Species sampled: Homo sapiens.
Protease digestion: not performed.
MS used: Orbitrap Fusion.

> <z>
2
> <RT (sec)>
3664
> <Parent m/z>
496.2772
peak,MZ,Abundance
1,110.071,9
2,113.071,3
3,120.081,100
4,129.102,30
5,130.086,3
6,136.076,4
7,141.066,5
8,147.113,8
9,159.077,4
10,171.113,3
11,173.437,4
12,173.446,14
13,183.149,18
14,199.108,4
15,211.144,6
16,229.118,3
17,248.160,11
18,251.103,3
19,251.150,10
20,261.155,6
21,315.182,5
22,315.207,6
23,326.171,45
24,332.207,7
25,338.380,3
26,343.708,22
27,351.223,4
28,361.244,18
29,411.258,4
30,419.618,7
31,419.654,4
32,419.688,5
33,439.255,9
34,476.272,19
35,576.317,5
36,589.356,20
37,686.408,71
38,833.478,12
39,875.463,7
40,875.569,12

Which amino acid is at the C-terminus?
K = lysine.

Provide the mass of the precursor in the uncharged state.
With 1.00728 as the proton mass, (m/z − 1.00728) × 2 = 990.540 Da.

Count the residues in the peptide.
9 residues in total.

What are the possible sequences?
GTFPIDLTK
Assignment confidence: high
Close rivals: nothing close

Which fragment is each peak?
147.113: y(1) | 248.160: y(2) | 361.244: y(3) | 476.272: y(4) | 589.356: y(5) | 686.408: y(6) | 343.708: y(6)++ | 833.478: y(7) | 159.077: b(2) | 129.102: y(1)-H2O | 130.086: y(1)-NH3 | 141.066: b(2)-H2O | 183.149: int. PI-CO | 211.144: int. PI | 229.118: int. ID | 326.171: int. PID | 439.255: int. PIDL | 120.081: imm F